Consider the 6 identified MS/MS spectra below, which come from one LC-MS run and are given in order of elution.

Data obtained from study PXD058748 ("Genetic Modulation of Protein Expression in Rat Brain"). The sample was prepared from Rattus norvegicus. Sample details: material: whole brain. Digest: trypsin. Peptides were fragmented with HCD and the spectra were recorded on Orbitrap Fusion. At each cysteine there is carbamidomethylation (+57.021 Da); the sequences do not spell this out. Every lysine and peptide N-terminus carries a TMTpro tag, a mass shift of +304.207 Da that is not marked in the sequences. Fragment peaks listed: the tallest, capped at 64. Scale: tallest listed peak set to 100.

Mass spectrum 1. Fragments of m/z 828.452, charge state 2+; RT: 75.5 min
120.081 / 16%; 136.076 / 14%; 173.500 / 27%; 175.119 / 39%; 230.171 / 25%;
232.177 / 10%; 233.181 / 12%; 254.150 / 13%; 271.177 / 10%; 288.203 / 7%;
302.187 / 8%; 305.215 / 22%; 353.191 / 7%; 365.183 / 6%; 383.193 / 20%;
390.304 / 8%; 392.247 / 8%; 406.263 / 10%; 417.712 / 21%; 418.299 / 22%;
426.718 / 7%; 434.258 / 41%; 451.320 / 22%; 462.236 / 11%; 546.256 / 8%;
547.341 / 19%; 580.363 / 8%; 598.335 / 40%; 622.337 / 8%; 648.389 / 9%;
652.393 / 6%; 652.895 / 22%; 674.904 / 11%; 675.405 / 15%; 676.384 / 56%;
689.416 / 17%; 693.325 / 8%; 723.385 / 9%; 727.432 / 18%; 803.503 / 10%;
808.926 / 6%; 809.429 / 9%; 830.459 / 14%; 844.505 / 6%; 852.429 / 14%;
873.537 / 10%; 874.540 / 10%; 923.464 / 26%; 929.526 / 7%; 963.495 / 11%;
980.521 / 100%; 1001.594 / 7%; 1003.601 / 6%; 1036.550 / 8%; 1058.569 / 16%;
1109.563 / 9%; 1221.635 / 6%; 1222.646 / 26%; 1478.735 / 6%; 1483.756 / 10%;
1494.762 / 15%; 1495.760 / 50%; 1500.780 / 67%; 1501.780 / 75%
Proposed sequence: ELEPGVEYFIR
Reliability: 99%
Intensity explained: 45%
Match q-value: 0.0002
Matched peaks:
120.081 / 16% "imm. F"; 136.076 / 14% "imm. Y"; 173.500 / 27% "none"; 175.119 / 39% "y1+"; 230.171 / 25% "none";
232.177 / 10% "none"; 233.181 / 12% "none"; 254.150 / 13% "int. PGV"; 271.177 / 10% "y2-NH3+"; 288.203 / 7% "y2+";
302.187 / 8% "none"; 305.215 / 22% "tag ion"; 353.191 / 7% "none"; 365.183 / 6% "none"; 383.193 / 20% "int. EPGV";
390.304 / 8% "none"; 392.247 / 8% "none"; 406.263 / 10% "a1+"; 417.712 / 21% "none"; 418.299 / 22% "none";
426.718 / 7% "none"; 434.258 / 41% "b1+"; 451.320 / 22% "none"; 462.236 / 11% "none"; 546.256 / 8% "int. PGVEY";
547.341 / 19% "b2+"; 580.363 / 8% "none"; 598.335 / 40% "y4+"; 622.337 / 8% "none"; 648.389 / 9% "a3+";
652.393 / 6% "none"; 652.895 / 22% "none"; 674.904 / 11% "none"; 675.405 / 15% "none"; 676.384 / 56% "b3+";
689.416 / 17% "none"; 693.325 / 8% "int. PGVEYF"; 723.385 / 9% "none"; 727.432 / 18% "none"; 803.503 / 10% "none";
808.926 / 6% "none"; 809.429 / 9% "none"; 830.459 / 14% "b5+"; 844.505 / 6% "none"; 852.429 / 14% "none";
873.537 / 10% "none"; 874.540 / 10% "none"; 923.464 / 26% "none"; 929.526 / 7% "b6+"; 963.495 / 11% "y8-NH3+";
980.521 / 100% "y8+"; 1001.594 / 7% "none"; 1003.601 / 6% "none"; 1036.550 / 8% "none"; 1058.569 / 16% "b7+";
1109.563 / 9% "y9+"; 1221.635 / 6% "b8+"; 1222.646 / 26% "y10+"; 1478.735 / 6% "none"; 1483.756 / 10% "none";
1494.762 / 15% "none"; 1495.760 / 50% "none"; 1500.780 / 67% "none"; 1501.780 / 75% "none"

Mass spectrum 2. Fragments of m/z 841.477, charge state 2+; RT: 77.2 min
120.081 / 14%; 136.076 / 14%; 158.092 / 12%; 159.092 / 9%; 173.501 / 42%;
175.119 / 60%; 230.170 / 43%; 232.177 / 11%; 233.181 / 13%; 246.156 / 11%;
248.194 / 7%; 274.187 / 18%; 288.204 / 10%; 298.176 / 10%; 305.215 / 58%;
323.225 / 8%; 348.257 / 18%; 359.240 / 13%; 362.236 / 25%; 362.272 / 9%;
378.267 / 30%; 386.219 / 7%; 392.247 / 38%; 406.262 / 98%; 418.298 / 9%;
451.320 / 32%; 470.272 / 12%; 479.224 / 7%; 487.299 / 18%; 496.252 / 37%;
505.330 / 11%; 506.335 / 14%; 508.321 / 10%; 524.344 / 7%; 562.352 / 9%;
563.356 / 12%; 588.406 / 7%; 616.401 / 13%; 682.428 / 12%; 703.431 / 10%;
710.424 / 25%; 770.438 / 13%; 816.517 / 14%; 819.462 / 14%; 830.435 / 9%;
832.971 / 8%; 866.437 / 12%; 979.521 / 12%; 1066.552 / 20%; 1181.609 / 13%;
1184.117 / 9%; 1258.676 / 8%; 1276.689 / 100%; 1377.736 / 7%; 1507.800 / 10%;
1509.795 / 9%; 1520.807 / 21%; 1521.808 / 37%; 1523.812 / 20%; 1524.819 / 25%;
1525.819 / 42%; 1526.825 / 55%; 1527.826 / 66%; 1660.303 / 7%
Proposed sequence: TPISLLQEYGTR
Reliability: 99%
Intensity explained: 40%
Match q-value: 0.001
Matched peaks:
120.081 / 14% "none"; 136.076 / 14% "imm. Y"; 158.092 / 12% "y1-NH3+"; 159.092 / 9% "none"; 173.501 / 42% "none";
175.119 / 60% "y1+"; 230.170 / 43% "none"; 232.177 / 11% "none"; 233.181 / 13% "none"; 246.156 / 11% "none";
248.194 / 7% "none"; 274.187 / 18% "none"; 288.204 / 10% "none"; 298.176 / 10% "int. PIS"; 305.215 / 58% "tag ion";
323.225 / 8% "none"; 348.257 / 18% "none"; 359.240 / 13% "none"; 362.236 / 25% "none"; 362.272 / 9% "none";
378.267 / 30% "a1+"; 386.219 / 7% "none"; 392.247 / 38% "none"; 406.262 / 98% "b1+"; 418.298 / 9% "none";
451.320 / 32% "none"; 470.272 / 12% "none"; 479.224 / 7% "y4-NH3+"; 487.299 / 18% "none"; 496.252 / 37% "y4+";
505.330 / 11% "none"; 506.335 / 14% "none"; 508.321 / 10% "none"; 524.344 / 7% "int. PISLL"; 562.352 / 9% "none";
563.356 / 12% "none"; 588.406 / 7% "a3+"; 616.401 / 13% "b3+"; 682.428 / 12% "none"; 703.431 / 10% "b4+";
710.424 / 25% "none"; 770.438 / 13% "none"; 816.517 / 14% "b5+"; 819.462 / 14% "none"; 830.435 / 9% "none";
832.971 / 8% "precursor-NH3++"; 866.437 / 12% "y7+"; 979.521 / 12% "y8+"; 1066.552 / 20% "y9+"; 1181.609 / 13% "none";
1184.117 / 9% "none"; 1258.676 / 8% "y11-H2O+"; 1276.689 / 100% "y11+"; 1377.736 / 7% "none"; 1507.800 / 10% "none";
1509.795 / 9% "none"; 1520.807 / 21% "none"; 1521.808 / 37% "none"; 1523.812 / 20% "none"; 1524.819 / 25% "none";
1525.819 / 42% "none"; 1526.825 / 55% "none"; 1527.826 / 66% "none"; 1660.303 / 7% "none"

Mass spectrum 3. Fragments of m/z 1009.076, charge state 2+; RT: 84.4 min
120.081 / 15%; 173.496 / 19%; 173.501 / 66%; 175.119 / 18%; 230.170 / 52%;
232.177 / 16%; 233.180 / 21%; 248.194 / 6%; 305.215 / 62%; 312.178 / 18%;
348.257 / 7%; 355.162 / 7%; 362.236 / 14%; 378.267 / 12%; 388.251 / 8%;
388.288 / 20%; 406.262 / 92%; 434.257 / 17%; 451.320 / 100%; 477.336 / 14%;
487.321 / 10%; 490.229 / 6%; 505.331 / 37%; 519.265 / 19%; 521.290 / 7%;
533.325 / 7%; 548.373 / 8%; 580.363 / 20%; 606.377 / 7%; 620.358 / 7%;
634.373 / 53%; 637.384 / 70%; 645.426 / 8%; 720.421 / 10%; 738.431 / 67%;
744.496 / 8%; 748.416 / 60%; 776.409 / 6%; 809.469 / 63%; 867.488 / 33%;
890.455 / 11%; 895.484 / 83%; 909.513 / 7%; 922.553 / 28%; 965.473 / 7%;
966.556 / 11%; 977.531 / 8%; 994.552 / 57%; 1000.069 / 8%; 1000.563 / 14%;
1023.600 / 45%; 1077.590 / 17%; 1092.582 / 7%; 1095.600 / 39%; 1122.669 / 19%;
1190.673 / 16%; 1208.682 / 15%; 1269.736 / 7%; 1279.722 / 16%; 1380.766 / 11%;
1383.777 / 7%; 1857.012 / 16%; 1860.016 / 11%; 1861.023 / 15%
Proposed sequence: TVENFVTLATGEK
Reliability: 99%
Intensity explained: 73%
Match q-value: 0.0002
Matched peaks:
120.081 / 15% "imm. F"; 173.496 / 19% "none"; 173.501 / 66% "none"; 175.119 / 18% "none"; 230.170 / 52% "none";
232.177 / 16% "none"; 233.180 / 21% "none"; 248.194 / 6% "none"; 305.215 / 62% "tag ion"; 312.178 / 18% "none";
348.257 / 7% "none"; 355.162 / 7% "none"; 362.236 / 14% "none"; 378.267 / 12% "a1+"; 388.251 / 8% "none";
388.288 / 20% "none"; 406.262 / 92% "b1+"; 434.257 / 17% "none"; 451.320 / 100% "y1+"; 477.336 / 14% "a2+";
487.321 / 10% "b2-H2O+"; 490.229 / 6% "int. VENF"; 505.331 / 37% "b2+"; 519.265 / 19% "none"; 521.290 / 7% "none";
533.325 / 7% "none"; 548.373 / 8% "none"; 580.363 / 20% "y2+"; 606.377 / 7% "a3+"; 620.358 / 7% "y3-NH3+";
634.373 / 53% "b3+"; 637.384 / 70% "y3+"; 645.426 / 8% "none"; 720.421 / 10% "y4-H2O+"; 738.431 / 67% "y4+";
744.496 / 8% "none"; 748.416 / 60% "b4+"; 776.409 / 6% "none"; 809.469 / 63% "y5+"; 867.488 / 33% "a5+";
890.455 / 11% "none"; 895.484 / 83% "b5+"; 909.513 / 7% "none"; 922.553 / 28% "y6+"; 965.473 / 7% "none";
966.556 / 11% "a6+"; 977.531 / 8% "b6-NH3+"; 994.552 / 57% "b6+"; 1000.069 / 8% "precursor-H2O++"; 1000.563 / 14% "precursor-NH3++";
1023.600 / 45% "y7+"; 1077.590 / 17% "b7-H2O+"; 1092.582 / 7% "none"; 1095.600 / 39% "b7+"; 1122.669 / 19% "y8+";
1190.673 / 16% "b8-H2O+"; 1208.682 / 15% "b8+"; 1269.736 / 7% "y9+"; 1279.722 / 16% "b9+"; 1380.766 / 11% "b10+";
1383.777 / 7% "y10+"; 1857.012 / 16% "none"; 1860.016 / 11% "none"; 1861.023 / 15% "none"

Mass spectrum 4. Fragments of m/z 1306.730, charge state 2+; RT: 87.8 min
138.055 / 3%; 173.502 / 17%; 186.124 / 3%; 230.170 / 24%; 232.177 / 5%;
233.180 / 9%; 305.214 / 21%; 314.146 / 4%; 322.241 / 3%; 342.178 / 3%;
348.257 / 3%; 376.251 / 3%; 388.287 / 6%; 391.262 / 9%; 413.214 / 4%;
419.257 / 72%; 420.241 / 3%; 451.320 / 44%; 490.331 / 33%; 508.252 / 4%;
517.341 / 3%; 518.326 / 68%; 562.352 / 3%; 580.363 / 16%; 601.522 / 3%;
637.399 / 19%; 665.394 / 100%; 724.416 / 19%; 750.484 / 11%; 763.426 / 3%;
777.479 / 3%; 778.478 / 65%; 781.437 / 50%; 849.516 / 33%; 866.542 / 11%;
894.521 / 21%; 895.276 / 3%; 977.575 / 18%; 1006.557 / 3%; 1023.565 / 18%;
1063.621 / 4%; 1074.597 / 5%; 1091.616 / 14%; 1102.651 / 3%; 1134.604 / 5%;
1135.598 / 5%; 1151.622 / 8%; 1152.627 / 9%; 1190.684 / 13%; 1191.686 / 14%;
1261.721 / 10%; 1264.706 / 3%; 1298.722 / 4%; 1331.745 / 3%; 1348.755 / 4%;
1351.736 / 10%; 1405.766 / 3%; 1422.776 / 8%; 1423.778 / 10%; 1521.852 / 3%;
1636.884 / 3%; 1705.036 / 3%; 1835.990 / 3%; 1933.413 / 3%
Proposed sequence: NVFIAQNVASLQELGGSEK
Reliability: 99%
Intensity explained: 85%
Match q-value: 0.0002
Matched peaks:
138.055 / 3% "none"; 173.502 / 17% "none"; 186.124 / 3% "none"; 230.170 / 24% "none"; 232.177 / 5% "none";
233.180 / 9% "none"; 305.214 / 21% "tag ion"; 314.146 / 4% "int. AQN"; 322.241 / 3% "none"; 342.178 / 3% "int. QNV";
348.257 / 3% "none"; 376.251 / 3% "none"; 388.287 / 6% "none"; 391.262 / 9% "a1+"; 413.214 / 4% "int. AQNV";
419.257 / 72% "b1+"; 420.241 / 3% "none"; 451.320 / 44% "y1+"; 490.331 / 33% "a2+"; 508.252 / 4% "none";
517.341 / 3% "none"; 518.326 / 68% "b2+"; 562.352 / 3% "y2-H2O+"; 580.363 / 16% "y2+"; 601.522 / 3% "none";
637.399 / 19% "a3+"; 665.394 / 100% "b3+"; 724.416 / 19% "y4+"; 750.484 / 11% "a4+"; 763.426 / 3% "y5-H2O+";
777.479 / 3% "none"; 778.478 / 65% "b4+"; 781.437 / 50% "y5+"; 849.516 / 33% "b5+"; 866.542 / 11% "none";
894.521 / 21% "y6+"; 895.276 / 3% "none"; 977.575 / 18% "b6+"; 1006.557 / 3% "none"; 1023.565 / 18% "y7+";
1063.621 / 4% "a7+"; 1074.597 / 5% "b7-NH3+"; 1091.616 / 14% "b7+"; 1102.651 / 3% "none"; 1134.604 / 5% "y8-NH3+";
1135.598 / 5% "y8-NH3+ 13C"; 1151.622 / 8% "y8+"; 1152.627 / 9% "y8+ 13C"; 1190.684 / 13% "b8+"; 1191.686 / 14% "b8+ 13C";
1261.721 / 10% "b9+"; 1264.706 / 3% "y9+"; 1298.722 / 4% "none"; 1331.745 / 3% "none"; 1348.755 / 4% "b10+";
1351.736 / 10% "y10+"; 1405.766 / 3% "none"; 1422.776 / 8% "y11+"; 1423.778 / 10% "y11+ 13C"; 1521.852 / 3% "y12+";
1636.884 / 3% "none"; 1705.036 / 3% "none"; 1835.990 / 3% "none"; 1933.413 / 3% "none"

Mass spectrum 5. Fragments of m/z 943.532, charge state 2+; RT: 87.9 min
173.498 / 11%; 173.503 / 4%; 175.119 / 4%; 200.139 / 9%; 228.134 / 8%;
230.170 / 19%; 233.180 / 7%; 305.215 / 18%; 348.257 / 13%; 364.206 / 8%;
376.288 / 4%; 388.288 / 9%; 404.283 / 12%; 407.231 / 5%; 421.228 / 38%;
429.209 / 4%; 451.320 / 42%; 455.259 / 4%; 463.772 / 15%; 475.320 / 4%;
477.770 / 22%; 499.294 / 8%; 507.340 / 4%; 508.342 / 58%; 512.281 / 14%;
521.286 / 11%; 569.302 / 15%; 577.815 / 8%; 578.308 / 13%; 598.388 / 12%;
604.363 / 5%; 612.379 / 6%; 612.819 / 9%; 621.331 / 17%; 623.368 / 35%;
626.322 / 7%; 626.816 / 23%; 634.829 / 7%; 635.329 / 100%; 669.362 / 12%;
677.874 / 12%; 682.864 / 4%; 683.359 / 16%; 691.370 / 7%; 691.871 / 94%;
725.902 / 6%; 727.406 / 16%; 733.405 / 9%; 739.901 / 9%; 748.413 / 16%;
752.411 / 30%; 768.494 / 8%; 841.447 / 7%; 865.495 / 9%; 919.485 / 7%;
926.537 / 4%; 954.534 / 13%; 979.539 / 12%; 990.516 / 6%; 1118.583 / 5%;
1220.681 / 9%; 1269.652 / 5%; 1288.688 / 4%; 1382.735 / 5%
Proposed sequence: VAEEWAQGIFK
Reliability: 90%
Intensity explained: 15%
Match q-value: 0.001
Matched peaks:
173.498 / 11% "none"; 173.503 / 4% "none"; 175.119 / 4% "none"; 200.139 / 9% "none"; 228.134 / 8% "none";
230.170 / 19% "none"; 233.180 / 7% "none"; 305.215 / 18% "tag ion"; 348.257 / 13% "none"; 364.206 / 8% "none";
376.288 / 4% "a1+"; 388.288 / 9% "none"; 404.283 / 12% "b1+"; 407.231 / 5% "none"; 421.228 / 38% "none";
429.209 / 4% "none"; 451.320 / 42% "y1+"; 455.259 / 4% "none"; 463.772 / 15% "none"; 475.320 / 4% "b2+";
477.770 / 22% "none"; 499.294 / 8% "none"; 507.340 / 4% "none"; 508.342 / 58% "none"; 512.281 / 14% "none";
521.286 / 11% "none"; 569.302 / 15% "none"; 577.815 / 8% "none"; 578.308 / 13% "none"; 598.388 / 12% "y2+";
604.363 / 5% "b3+"; 612.379 / 6% "none"; 612.819 / 9% "none"; 621.331 / 17% "none"; 623.368 / 35% "none";
626.322 / 7% "none"; 626.816 / 23% "none"; 634.829 / 7% "none"; 635.329 / 100% "none"; 669.362 / 12% "none";
677.874 / 12% "none"; 682.864 / 4% "none"; 683.359 / 16% "none"; 691.370 / 7% "none"; 691.871 / 94% "none";
725.902 / 6% "none"; 727.406 / 16% "none"; 733.405 / 9% "b4+"; 739.901 / 9% "none"; 748.413 / 16% "none";
752.411 / 30% "none"; 768.494 / 8% "y4+"; 841.447 / 7% "none"; 865.495 / 9% "none"; 919.485 / 7% "b5+";
926.537 / 4% "none"; 954.534 / 13% "none"; 979.539 / 12% "none"; 990.516 / 6% "b6+"; 1118.583 / 5% "b7+";
1220.681 / 9% "none"; 1269.652 / 5% "none"; 1288.688 / 4% "b9+"; 1382.735 / 5% "none"

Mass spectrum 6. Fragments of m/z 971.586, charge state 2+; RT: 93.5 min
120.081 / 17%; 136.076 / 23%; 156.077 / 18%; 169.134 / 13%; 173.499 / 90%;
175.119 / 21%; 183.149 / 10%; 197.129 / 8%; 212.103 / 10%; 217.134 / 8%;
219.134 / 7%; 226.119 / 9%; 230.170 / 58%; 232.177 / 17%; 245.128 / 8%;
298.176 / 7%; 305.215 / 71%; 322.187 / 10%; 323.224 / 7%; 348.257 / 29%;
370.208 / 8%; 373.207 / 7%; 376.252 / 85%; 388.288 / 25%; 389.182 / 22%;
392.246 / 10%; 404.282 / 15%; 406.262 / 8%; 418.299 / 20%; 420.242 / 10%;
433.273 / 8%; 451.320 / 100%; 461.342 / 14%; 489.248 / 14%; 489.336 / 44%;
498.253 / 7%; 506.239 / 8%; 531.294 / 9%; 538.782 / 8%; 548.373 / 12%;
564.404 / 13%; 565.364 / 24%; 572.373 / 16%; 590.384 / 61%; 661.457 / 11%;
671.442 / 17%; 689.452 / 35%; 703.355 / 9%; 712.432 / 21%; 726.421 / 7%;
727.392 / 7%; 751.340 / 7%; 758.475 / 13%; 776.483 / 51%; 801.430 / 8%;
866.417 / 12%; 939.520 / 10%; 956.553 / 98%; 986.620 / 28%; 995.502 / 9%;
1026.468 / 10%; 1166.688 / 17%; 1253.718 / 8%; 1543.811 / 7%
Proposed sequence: AITVSPIPFFNK
Reliability: 99%
Intensity explained: 58%
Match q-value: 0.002
Matched peaks:
120.081 / 17% "imm. F"; 136.076 / 23% "none"; 156.077 / 18% "none"; 169.134 / 13% "none"; 173.499 / 90% "none";
175.119 / 21% "none"; 183.149 / 10% "none"; 197.129 / 8% "none"; 212.103 / 10% "none"; 217.134 / 8% "int. PF-CO";
219.134 / 7% "none"; 226.119 / 9% "none"; 230.170 / 58% "none"; 232.177 / 17% "none"; 245.128 / 8% "int. PF";
298.176 / 7% "int. SPI"; 305.215 / 71% "tag ion"; 322.187 / 10% "none"; 323.224 / 7% "none"; 348.257 / 29% "a1+";
370.208 / 8% "none"; 373.207 / 7% "none"; 376.252 / 85% "b1+"; 388.288 / 25% "none"; 389.182 / 22% "none";
392.246 / 10% "none"; 404.282 / 15% "none"; 406.262 / 8% "none"; 418.299 / 20% "none"; 420.242 / 10% "none";
433.273 / 8% "none"; 451.320 / 100% "y1+"; 461.342 / 14% "a2+"; 489.248 / 14% "none"; 489.336 / 44% "b2+";
498.253 / 7% "none"; 506.239 / 8% "int. PFFN"; 531.294 / 9% "none"; 538.782 / 8% "none"; 548.373 / 12% "none";
564.404 / 13% "none"; 565.364 / 24% "y2+"; 572.373 / 16% "b3-H2O+"; 590.384 / 61% "b3+"; 661.457 / 11% "a4+";
671.442 / 17% "b4-H2O+"; 689.452 / 35% "b4+"; 703.355 / 9% "none"; 712.432 / 21% "y3+"; 726.421 / 7% "none";
727.392 / 7% "none"; 751.340 / 7% "none"; 758.475 / 13% "b5-H2O+"; 776.483 / 51% "b5+"; 801.430 / 8% "none";
866.417 / 12% "none"; 939.520 / 10% "y5-NH3+"; 956.553 / 98% "y5+"; 986.620 / 28% "b7+"; 995.502 / 9% "none";
1026.468 / 10% "none"; 1166.688 / 17% "y7+"; 1253.718 / 8% "y8+"; 1543.811 / 7% "none"